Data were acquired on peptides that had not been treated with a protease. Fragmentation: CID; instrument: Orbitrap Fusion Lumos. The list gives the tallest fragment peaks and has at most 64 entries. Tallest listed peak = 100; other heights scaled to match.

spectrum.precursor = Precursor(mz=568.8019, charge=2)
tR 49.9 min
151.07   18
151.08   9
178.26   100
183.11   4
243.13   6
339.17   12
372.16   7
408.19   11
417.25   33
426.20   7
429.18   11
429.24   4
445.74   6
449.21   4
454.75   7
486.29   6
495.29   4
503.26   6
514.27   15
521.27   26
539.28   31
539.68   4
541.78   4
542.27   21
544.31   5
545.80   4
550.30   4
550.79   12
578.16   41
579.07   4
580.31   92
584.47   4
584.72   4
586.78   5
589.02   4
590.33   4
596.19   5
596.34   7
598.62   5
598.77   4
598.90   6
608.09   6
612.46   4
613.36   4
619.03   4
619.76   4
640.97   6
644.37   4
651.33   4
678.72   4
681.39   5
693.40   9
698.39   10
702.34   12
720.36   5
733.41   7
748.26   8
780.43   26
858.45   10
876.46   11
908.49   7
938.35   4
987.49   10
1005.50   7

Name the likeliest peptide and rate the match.
* EVQSLYREI | almost certain, 99%

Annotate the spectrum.
- y3, 417.25
- y4, 580.31
- y5, 693.40
- y6, 780.43
- y7, 908.49
- y7^2, 454.75
- b6, 720.36
- b7, 876.46
- b8, 1005.50
- b8^2, 503.26
- y2-H2O, 243.13
- y7-H2O^2, 445.74
- b3-H2O, 339.17
- b4-H2O, 426.20
- b5-H2O, 539.28
- b6-H2O, 702.34
- b7-H2O, 858.45
- b8-H2O, 987.49
- int(YRE), 449.21

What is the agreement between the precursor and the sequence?
The theoretical m/z is 568.8009, which gives an error of +1.7 ppm.

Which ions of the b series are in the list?
b6, b7 and b8.

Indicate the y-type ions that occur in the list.
y3, y4, y5, y6 and y7.

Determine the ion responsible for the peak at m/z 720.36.
At m/z 720.36: b6, corresponding to the first 6 residues (EVQSLY), charge 1+.